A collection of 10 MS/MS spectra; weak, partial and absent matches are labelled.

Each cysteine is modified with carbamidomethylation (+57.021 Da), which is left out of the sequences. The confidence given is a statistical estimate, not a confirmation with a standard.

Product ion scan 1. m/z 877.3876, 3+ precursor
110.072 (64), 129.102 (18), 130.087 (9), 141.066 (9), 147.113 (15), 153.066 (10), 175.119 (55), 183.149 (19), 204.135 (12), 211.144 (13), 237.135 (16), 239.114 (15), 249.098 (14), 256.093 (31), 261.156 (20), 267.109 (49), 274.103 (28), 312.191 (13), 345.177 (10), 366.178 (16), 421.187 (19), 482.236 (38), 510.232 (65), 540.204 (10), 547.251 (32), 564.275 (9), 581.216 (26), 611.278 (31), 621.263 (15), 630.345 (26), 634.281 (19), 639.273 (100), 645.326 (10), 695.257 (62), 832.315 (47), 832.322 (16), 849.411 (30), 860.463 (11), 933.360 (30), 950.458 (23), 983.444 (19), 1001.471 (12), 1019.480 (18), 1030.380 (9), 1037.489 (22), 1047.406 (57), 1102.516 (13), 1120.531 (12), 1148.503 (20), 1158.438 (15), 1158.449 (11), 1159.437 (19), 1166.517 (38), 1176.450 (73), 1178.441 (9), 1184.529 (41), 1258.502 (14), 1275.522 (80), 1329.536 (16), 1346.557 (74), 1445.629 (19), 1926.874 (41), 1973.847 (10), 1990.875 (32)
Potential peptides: {"GTDVHEPITSM(ox)VAVENTHNCCGGK selected as M+1": 0.99}
Marked peaks: 639.273 b6; 1275.522 y11; 1346.557 y12; 1176.450 y10; 510.232 b5; 110.072 imm(H); 695.257 y6; 1047.406 y9; 267.109 int HE; 1926.874 y18-CH4SO; 1184.529 b11; 1166.517 b11-H2O; 482.236 a5; 1990.875 y18; 611.278 a6; 256.093 b3-H2O; 933.360 y8; 849.411 b8; 274.103 b3; 581.216 y5; 950.458 b9; 1037.489 b10; 261.156 y3; 1159.437 y10-NH3; 1445.629 y13; 421.187 y4; 183.149 int PI-CO; 1019.480 b10-H2O; 129.102 y1-H2O; 366.178 int VHE; 237.135 int VH; 832.322 y7; 1329.536 y12-NH3; 1158.438 y10-H2O; 147.113 y1; 621.263 b6-H2O; 239.114 int TH; 249.098 int HE-H2O; 1258.502 y11-NH3; 211.144 int PI; 312.191 int PIT; 1120.531 b11-CH4SO; 204.135 y2; 1973.847 y18-NH3; 645.326 int PITSM(ox)V; 130.087 y1-NH3; 1030.380 y9-NH3; 141.066 b2-H2O

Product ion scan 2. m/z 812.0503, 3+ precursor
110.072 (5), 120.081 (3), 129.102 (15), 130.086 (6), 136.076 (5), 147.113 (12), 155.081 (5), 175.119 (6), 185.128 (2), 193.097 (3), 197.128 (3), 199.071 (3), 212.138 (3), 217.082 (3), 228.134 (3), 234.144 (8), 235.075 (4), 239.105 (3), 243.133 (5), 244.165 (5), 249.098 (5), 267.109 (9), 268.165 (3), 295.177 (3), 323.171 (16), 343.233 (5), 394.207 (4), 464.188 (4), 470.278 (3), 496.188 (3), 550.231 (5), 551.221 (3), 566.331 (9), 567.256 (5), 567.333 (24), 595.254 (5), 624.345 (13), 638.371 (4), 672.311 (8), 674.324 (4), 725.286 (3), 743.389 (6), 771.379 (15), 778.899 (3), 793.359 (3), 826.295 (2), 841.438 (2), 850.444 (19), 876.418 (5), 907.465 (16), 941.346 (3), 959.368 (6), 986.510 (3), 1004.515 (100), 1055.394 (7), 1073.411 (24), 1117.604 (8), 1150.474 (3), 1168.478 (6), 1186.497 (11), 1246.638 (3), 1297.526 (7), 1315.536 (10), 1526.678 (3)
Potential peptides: {"EHSQSSSSENLELPGPEGPHVSK selected as M+2": 0.99}
Marked peaks: 1004.515 y10; 1073.411 b10; 850.444 y8; 907.465 y9; 129.102 y1-H2O; 624.345 y6; 147.113 y1; 1186.497 b11; 1315.536 b12; 267.109 b2; 1117.604 y11; 234.144 y2; 1055.394 b10-H2O; 1297.526 b12-H2O; 959.368 b9; 1168.478 b11-H2O; 130.086 y1-NH3; 249.098 b2-H2O; 243.133 int LE; 110.072 imm(H); 155.081 int PG; 464.188 b4-H2O; 217.082 int SE; 268.165 int LPG; 725.286 b7-H2O; 228.134 int NL; 1246.638 y12; 199.071 int SE-H2O; 986.510 y10-H2O; 551.221 b5-H2O

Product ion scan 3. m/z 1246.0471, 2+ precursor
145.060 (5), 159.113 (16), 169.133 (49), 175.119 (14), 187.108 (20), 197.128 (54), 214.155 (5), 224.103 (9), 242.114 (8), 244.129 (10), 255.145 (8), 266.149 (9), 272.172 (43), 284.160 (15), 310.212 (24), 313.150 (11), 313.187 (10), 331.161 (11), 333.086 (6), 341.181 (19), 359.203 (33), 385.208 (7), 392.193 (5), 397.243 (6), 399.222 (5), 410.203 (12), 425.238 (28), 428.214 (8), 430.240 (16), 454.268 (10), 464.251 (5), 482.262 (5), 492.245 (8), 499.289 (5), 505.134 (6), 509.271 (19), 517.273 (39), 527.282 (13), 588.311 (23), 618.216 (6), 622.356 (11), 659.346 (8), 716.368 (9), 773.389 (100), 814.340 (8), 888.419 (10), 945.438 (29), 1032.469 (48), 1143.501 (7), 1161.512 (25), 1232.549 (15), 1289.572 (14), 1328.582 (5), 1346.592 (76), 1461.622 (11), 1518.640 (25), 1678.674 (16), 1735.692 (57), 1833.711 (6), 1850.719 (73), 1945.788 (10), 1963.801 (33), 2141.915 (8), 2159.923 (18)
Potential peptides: {"SVGSPVLN(deam)GCGDGGAESGDGGAASASPR selected as M+1": 0.90}
Marked peaks: 773.389 y9; 1346.592 y16; 1850.719 y21; 1735.692 y20; 197.128 int PV; 169.133 int PV-CO; 1032.469 y12; 272.172 y2; 517.273 y5; 1963.801 y22; 359.203 y3; 945.438 y11; 425.238 int PVLN(deam); 1161.512 y13; 1518.640 y18; 310.212 int PVL; 588.311 y6; 187.108 b2; 341.181 int VGSP; 509.271 b6-H2O; 2159.923 y24; 1678.674 y19; 430.240 y4; 159.113 a2; 1232.549 y14; 284.160 int SPV; 1289.572 y15; 175.119 y1; 527.282 b6; 410.203 b5-H2O; 622.356 b7-H2O; 331.161 b4; 313.150 b4-H2O; 1461.622 y17; 244.129 b3; 888.419 y10; 1945.788 y22-H2O; 716.368 y8; 266.149 int SPV-H2O; 224.103 int GSP-H2O; 659.346 y7; 255.145 y2-NH3; 2141.915 y24-H2O; 428.214 b5; 242.114 int GSP; 385.208 int VLN(deam)G; 1143.501 y13-H2O; 333.086 int N(deam)GC; 397.243 int SPVL; 482.262 int PVLN(deam)G; 499.289 a6; 1328.582 y16-H2O; 145.060 int GS

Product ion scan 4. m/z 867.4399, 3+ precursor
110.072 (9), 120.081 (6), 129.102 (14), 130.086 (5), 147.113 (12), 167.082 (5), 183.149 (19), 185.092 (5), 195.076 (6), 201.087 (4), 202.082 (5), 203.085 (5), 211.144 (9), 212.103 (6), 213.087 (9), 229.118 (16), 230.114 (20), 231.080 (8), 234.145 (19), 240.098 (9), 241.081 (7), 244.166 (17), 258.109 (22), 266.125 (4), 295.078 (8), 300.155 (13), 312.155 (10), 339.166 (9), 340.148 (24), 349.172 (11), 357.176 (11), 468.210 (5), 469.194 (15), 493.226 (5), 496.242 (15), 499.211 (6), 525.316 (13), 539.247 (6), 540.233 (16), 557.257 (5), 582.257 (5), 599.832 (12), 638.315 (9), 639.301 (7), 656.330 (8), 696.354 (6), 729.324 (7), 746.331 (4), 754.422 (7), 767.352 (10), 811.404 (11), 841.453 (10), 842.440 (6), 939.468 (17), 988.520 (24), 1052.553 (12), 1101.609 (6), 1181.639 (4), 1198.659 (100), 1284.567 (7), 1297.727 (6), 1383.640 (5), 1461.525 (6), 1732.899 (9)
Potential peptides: {"QEVEAVETQSSNVPIFSTQHQIK selected as M+1": 0.99}
Marked peaks: 1198.659 y10; 340.148 b3-NH3; 988.520 y8; 258.109 b2; 230.114 a2; 183.149 int PI-CO; 229.118 int EV; 540.233 b5-NH3; 469.194 b4-NH3; 129.102 y1-H2O; 300.155 int VEA; 525.316 y4; 599.832 y10^2; 147.113 y1; 357.176 b3; 767.352 b7-H2O; 841.453 y7; 638.315 b6-H2O; 240.098 b2-H2O; 110.072 imm(H); 211.144 int PI; 339.166 b3-H2O; 656.330 b6; 639.301 b6-NH3; 1284.567 b12-H2O; 241.081 b2-NH3; 754.422 y6; 539.247 b5-H2O; 1101.609 y9; 120.081 imm(F); 1297.727 y11; 130.086 y1-NH3; 1383.640 b13-H2O; 202.082 int SN; 557.257 b5; 468.210 b4-H2O; 201.087 int EA; 266.125 int QH; 1181.639 y10-NH3

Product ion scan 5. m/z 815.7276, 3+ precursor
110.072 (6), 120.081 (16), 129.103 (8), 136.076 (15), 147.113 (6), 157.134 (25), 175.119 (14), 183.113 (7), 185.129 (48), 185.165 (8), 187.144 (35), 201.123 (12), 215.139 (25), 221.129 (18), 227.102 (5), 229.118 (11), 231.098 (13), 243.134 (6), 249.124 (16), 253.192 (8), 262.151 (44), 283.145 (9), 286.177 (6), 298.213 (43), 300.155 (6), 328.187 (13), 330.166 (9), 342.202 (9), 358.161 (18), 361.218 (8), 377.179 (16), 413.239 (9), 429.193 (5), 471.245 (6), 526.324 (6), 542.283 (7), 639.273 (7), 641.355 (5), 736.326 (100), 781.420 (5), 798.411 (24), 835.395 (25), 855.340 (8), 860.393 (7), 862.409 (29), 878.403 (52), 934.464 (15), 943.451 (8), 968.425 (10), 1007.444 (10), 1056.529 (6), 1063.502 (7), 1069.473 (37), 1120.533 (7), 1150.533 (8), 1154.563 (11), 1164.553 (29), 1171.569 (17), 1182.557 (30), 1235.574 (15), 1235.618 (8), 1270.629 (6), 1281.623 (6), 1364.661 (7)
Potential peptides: {"TIAMQHTN(deam)GNIVTEVVPFDDSR": 0.65, "TIAMQHTNGN(deam)IVTEVVPFDDSR": 0.25}
Marked peaks under the best match: 736.326 y6; 185.129 int IA; 262.151 y2; 1069.473 b10; 187.144 a2; 1182.557 b11; 1164.553 y10; 835.395 y7; 215.139 b2; 157.134 int IA-CO; 377.179 y3; 120.081 imm(F); 934.464 y8; 175.119 y1; 231.098 int TE; 328.187 int EVV; 201.123 int VT; 1154.563 a11; 229.118 int EV; 330.166 int VTE; 1063.502 y9; 639.273 y5; 1364.661 b13-H2O; 183.113 int VT-H2O; 286.177 b3; 1281.623 b12; 110.072 imm(H)

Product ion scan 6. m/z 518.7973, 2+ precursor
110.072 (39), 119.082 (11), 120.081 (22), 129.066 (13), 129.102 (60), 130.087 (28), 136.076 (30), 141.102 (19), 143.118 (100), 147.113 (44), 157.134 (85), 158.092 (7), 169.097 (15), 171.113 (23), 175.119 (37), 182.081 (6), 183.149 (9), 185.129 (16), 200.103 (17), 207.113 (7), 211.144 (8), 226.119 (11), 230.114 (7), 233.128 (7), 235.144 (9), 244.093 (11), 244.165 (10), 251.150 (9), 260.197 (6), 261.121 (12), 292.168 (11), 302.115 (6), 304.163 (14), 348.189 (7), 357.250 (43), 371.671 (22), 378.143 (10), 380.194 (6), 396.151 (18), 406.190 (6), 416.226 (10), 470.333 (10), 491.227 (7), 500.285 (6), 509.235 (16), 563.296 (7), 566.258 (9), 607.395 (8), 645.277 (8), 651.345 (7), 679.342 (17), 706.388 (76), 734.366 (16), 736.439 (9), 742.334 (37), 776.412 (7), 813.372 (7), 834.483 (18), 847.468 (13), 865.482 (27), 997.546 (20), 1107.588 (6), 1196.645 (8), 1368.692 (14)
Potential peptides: {"GIEEHLPIK selected as M+1": 0.99}
Marked peaks: 143.118 a2; 129.102 y1-H2O; 147.113 y1; 357.250 y3; 110.072 imm(H); 130.087 y1-NH3; 865.482 y7; 171.113 b2; 396.151 int EEH; 679.342 b6; 509.235 int IEEH; 847.468 y7-H2O; 470.333 y4; 378.143 int EEH-H2O; 566.258 b5; 736.439 y6; 607.395 y5; 651.345 a6; 380.194 int EHL; 260.197 y2

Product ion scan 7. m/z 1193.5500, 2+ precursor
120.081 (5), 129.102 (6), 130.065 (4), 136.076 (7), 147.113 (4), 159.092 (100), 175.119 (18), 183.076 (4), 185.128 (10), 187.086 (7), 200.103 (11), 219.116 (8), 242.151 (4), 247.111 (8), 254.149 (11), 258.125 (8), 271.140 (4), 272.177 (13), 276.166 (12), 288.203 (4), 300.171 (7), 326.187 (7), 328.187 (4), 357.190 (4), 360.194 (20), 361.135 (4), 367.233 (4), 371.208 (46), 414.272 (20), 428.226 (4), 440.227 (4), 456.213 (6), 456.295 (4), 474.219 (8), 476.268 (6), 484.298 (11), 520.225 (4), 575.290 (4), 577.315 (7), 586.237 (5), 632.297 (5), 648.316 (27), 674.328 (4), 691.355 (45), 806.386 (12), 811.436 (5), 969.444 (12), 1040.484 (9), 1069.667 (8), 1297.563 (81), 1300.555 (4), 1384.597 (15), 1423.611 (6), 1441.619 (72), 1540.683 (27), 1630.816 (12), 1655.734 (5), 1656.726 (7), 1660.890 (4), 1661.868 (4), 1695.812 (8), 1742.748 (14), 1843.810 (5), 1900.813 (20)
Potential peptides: {"LAWLGTSDVGSPCAYDNTGMLR selected as M+2": 0.90}
Marked peaks: 159.092 imm(W); 1297.563 y11; 1441.619 y13; 371.208 b3; 691.355 y6; 1540.683 y14; 1900.813 y18; 175.119 y1; 1384.597 y12; 1742.748 y16; 272.177 int WL-CO; 806.386 y7; 969.444 y8; 484.298 b4; 185.128 b2; 1040.484 y9; 258.125 int AW; 300.171 int WL; 577.315 y5; 136.076 imm(Y); 1656.726 y15+i; 476.268 y4; 1423.611 y13-H2O; 1843.810 y17; 1655.734 y15; 456.295 a4; 674.328 y6-NH3; 428.226 int AWLG; 361.135 int GTSD; 288.203 y2; 357.190 int WLG

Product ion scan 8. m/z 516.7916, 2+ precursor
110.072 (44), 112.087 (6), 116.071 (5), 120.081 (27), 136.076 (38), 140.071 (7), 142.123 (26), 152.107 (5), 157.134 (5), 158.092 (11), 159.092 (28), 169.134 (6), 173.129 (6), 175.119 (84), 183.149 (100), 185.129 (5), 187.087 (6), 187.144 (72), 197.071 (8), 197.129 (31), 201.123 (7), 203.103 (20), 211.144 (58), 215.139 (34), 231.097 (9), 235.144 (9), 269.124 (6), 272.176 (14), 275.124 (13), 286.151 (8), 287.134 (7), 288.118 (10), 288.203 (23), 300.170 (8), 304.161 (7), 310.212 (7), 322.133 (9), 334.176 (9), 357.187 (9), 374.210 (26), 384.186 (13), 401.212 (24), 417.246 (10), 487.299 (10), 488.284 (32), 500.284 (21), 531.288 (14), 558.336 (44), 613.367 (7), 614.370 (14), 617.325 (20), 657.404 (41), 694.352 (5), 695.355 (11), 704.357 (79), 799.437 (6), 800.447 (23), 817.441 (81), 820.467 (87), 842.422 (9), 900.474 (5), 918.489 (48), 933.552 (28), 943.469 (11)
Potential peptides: {"ITLSEAIER selected as M+1": 0.99}
Marked peaks: 175.119 y1; 817.441 y7; 704.357 y6; 187.144 a2; 918.489 y8; 215.139 b2; 488.284 y4; 197.129 b2-H2O; 800.447 y7-H2O+i; 617.325 y5; 158.092 y1-NH3; 417.246 y3; 288.118 int SEA; 286.151 y2-H2O; 287.134 y2-NH3; 310.212 b3-H2O; 304.161 y2; 112.087 imm(R-NH3); 799.437 y7-H2O; 900.474 y8-H2O

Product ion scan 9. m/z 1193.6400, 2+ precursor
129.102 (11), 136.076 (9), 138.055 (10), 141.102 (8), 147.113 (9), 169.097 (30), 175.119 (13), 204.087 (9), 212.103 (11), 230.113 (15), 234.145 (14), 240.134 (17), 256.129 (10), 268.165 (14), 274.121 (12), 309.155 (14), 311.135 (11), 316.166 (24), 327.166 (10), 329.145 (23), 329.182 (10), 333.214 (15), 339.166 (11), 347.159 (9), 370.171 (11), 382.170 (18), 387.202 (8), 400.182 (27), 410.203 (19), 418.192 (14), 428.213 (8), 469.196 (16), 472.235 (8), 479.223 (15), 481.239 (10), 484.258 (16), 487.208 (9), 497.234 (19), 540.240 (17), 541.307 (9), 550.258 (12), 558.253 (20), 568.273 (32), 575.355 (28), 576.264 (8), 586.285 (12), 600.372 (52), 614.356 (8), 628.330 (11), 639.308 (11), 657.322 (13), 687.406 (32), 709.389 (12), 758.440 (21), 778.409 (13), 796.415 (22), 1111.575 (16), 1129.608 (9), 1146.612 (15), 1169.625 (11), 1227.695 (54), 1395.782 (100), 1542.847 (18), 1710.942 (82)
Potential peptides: {"VSTSAASAPAFPAPSATLASPAVVSK selected as M+1": 0.90}
Marked peaks: 1395.782 y15; 1710.942 y18; 1227.695 y13; 600.372 y6; 687.406 y7; 169.097 b2-H2O; 316.166 int PAF; 758.440 y8; 1542.847 y16; 240.134 int APA; 484.258 int PAFPA; 333.214 y3; 230.113 int SAA; 268.165 int PAV; 234.145 y2; 657.322 b8-H2O; 586.285 b7-H2O; 212.103 int SAA-H2O; 129.102 y1-H2O; 256.129 int SAP; 327.166 int ASAP; 347.159 int STSA; 147.113 y1; 387.202 int APAF; 614.356 y13^2; 428.213 b5-H2O

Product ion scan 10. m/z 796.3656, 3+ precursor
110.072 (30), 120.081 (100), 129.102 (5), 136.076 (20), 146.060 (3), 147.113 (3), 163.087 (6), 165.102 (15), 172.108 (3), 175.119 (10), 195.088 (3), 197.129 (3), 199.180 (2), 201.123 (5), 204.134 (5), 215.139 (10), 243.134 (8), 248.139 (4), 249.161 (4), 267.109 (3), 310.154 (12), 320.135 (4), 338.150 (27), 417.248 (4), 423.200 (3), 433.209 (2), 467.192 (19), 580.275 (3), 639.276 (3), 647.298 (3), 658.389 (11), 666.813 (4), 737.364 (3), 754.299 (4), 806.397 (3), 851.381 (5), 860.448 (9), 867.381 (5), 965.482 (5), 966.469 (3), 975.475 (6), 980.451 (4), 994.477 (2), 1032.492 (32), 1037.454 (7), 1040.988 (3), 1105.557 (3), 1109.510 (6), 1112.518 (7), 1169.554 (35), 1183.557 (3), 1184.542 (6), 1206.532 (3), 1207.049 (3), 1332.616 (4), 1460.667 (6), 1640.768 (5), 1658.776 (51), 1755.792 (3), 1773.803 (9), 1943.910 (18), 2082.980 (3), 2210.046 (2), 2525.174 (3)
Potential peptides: {"QFLQTHIDM(ox)AFGEGFDDNVGK selected as M+2": 0.90}
Marked peaks: 120.081 imm(F); 110.072 imm(H); 1037.454 y10; 1112.518 b9-H2O; 1184.542 y11; 851.381 y8; 965.482 b8-H2O; 204.134 y2; 129.102 y1-H2O; 980.451 y9; 417.248 y4; 248.139 a2; 966.469 b8-NH3; 147.113 y1; 737.364 b6-H2O; 1183.557 b10-H2O; 647.298 y6

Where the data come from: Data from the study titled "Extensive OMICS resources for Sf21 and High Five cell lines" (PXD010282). Species listed for the study: Spodoptera frugiperda and Trichoplusia ni. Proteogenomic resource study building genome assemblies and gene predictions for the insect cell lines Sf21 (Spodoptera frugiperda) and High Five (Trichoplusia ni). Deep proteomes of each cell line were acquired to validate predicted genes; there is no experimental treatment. The protease here was trypsin. Fragment m/z values are singly charged equivalents where a charge could be assigned, and as recorded otherwise.